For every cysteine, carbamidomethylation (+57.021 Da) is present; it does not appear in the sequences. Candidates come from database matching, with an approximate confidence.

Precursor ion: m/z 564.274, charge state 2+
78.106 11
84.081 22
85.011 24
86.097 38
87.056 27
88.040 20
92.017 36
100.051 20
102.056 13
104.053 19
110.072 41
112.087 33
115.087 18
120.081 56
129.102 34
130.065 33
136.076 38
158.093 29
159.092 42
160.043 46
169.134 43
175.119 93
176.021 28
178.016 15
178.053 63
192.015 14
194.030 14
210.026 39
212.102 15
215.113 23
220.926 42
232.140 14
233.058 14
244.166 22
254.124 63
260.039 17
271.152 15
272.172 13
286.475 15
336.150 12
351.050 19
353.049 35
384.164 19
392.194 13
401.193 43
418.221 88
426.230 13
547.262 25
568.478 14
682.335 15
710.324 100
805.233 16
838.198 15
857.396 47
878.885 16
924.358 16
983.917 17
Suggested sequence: NRFYEWGR [confident]
PTMs: none
Chemical formula: C52H70N16O13
Theoretical neutral mass: 1126.5308 Da
Bond coverage: 6 of 7
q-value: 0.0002
Protein match: Pentacotripeptide-repeat region of PRORP domain-containing protein (LtaPh_2904451, A0A640KL19)
Position in protein: 376-383
Taxon: Leishmania tarentolae
Observed mass: 1126.533 Da
Stretches of unproven order: N1-R2
Peak annotations:
y1+: 175.12
y2+: 232.14
y4+: 547.26
y6+: 857.40
b2+: 271.15
b3+: 418.22
b5+: 710.32
y1-NH3+: 158.09
y2-NH3+: 215.11
b2-NH3+: 254.12
b3-NH3+: 401.19
a1+: 87.06
a5+: 682.34
imm. E: 102.06
imm. R-NH3: 112.09
imm. F: 120.08
imm. Y: 136.08
imm. W: 159.09

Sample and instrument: Species in the dataset: Leishmania tarentolae and Trypanosoma cruzi cruzi. The digestion used trypsin. Analysis was carried out on Q Exactive.